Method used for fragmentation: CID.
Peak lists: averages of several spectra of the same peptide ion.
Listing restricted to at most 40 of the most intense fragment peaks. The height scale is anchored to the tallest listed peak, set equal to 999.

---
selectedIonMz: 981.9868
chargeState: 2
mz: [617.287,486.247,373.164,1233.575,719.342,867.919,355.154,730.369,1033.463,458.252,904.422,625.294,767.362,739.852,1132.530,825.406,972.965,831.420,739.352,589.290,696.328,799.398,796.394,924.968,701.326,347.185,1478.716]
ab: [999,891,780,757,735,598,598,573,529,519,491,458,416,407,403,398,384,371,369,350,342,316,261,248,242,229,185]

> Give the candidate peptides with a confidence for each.
DLSGIMITVEHAAFMAEK
Certainty: 99%

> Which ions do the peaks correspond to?
y3 at 347.185, y5 at 625.294, y6 at 696.328, y7 at 767.362, y8 at 904.422, y9 at 1033.463, y10 at 1132.530, y11 at 1233.575, y13++ at 739.352, y16++ at 867.919, b4 at 373.164, b5 at 486.247, b6 at 617.287, b7 at 730.369, b8 at 831.420, b4-H2O at 355.154, a5 at 458.252, a6 at 589.290, precursor-H2O++ at 972.965, y13++ isotope at 739.852

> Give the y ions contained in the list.
y3, y5, y6, y7, y8, y9, y10, y11, y13 and y16.

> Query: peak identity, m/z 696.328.
m/z: 696.328 | Ion: y6 | Description: the last 6 residues (AFMAEK), charge 1+

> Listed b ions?
b4, b5, b6, b7 and b8.

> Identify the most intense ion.
m/z 617.287 is due to b6, that is, the first 6 residues (DLSGIM), charge 1+.